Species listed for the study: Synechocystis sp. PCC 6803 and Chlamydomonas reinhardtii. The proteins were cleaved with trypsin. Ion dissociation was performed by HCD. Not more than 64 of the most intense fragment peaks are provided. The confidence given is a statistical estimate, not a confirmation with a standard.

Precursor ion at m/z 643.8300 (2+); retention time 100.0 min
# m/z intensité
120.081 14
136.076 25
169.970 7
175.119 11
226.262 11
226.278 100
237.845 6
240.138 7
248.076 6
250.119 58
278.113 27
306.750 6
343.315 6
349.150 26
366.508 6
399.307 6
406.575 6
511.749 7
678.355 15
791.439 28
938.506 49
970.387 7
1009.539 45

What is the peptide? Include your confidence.
NYAFINFLER, probability 0.99

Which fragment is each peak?
y1 (175.119); y5 (678.355); y6 (791.439); y7 (938.506); y8 (1009.539); b2 (278.113); b3 (349.150); a2 (250.119); imm. F (120.081); imm. Y (136.076)

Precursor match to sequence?
The calculated m/z is 643.8300, so the error is -0.1 ppm.